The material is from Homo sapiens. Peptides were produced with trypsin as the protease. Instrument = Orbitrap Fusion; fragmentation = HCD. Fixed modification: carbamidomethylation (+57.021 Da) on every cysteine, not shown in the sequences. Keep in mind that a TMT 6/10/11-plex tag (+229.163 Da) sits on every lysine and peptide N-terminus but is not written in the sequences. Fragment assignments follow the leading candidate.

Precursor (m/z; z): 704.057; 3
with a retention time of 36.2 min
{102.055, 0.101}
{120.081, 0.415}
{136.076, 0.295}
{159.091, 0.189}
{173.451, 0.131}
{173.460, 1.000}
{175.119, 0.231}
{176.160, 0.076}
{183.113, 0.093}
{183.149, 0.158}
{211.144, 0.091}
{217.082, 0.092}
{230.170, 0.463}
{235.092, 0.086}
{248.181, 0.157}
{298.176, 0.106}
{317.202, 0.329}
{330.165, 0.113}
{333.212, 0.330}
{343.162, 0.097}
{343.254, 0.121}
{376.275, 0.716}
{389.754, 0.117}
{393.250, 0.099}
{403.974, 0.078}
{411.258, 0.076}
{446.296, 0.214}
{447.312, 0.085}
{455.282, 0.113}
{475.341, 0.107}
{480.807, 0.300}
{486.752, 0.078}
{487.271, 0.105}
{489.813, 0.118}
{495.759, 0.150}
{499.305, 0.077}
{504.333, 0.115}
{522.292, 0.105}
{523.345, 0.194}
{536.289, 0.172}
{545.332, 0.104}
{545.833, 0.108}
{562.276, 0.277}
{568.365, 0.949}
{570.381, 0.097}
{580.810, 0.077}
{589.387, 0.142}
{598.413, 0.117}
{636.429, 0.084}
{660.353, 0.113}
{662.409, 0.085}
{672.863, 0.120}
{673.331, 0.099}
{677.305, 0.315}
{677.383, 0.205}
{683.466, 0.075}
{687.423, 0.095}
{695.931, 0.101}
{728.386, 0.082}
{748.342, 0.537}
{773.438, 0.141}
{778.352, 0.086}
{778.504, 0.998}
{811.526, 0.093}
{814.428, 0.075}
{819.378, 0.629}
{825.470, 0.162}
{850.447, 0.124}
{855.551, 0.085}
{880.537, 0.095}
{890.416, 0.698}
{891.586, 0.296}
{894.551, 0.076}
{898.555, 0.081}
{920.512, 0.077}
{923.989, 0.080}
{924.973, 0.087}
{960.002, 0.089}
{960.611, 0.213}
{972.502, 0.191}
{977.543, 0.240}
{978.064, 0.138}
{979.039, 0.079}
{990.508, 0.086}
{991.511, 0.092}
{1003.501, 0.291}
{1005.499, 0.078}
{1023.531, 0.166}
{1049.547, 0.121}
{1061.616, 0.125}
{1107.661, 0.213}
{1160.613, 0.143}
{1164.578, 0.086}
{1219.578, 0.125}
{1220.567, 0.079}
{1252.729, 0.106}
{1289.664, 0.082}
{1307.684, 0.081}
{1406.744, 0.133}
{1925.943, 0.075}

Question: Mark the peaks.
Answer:
175.12 y1
562.28 y4
677.31 y5
748.34 y6
819.38 y7
890.42 y8
1003.50 y9
1219.58 y11
455.28 b3
568.37 b4
778.50 b6
891.59 b7
1107.66 b9
960.61 b8-H2O
330.17 int(LSE)
411.26 int(PLLS)
102.06 immonium E
230.17 cleaved tag

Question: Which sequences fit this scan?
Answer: PGALPLLSELAAADNCLR
P(correct): 99%
Next best: nothing close

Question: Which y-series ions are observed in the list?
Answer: y1, y4, y5, y6, y7, y8, y9 and y11.

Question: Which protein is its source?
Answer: Leucine-rich repeat-containing protein 47 (LRRC47, Q8N1G4), residues 175 to 192.